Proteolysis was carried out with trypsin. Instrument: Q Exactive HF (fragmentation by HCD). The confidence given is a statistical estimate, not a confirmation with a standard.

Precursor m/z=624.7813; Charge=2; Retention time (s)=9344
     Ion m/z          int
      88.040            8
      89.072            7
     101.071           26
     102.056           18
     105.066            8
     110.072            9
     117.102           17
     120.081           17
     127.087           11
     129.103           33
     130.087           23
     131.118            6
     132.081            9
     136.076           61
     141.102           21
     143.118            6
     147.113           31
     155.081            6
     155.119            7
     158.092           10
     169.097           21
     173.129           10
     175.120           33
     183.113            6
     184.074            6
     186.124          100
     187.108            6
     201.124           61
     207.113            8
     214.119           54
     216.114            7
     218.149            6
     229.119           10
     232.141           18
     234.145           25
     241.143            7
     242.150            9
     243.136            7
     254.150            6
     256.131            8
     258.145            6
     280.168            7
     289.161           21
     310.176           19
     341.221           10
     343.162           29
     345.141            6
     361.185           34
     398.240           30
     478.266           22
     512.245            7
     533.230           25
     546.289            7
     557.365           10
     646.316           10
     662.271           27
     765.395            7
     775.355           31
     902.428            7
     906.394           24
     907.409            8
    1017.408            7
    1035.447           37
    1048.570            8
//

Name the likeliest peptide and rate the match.
  NVEMLEGDEGR	99%

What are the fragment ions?
175.12 y1 | 232.14 y2 | 361.19 y3 | 533.23 y5 | 662.27 y6 | 775.36 y7 | 906.39 y8 | 1035.45 y9 | 214.12 b2 | 343.16 b3 | 1017.41 b9 | 158.09 y1-17 | 186.12 a2 | 88.04 immonium D | 102.06 immonium E

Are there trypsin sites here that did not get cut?
Missed cleavages: none.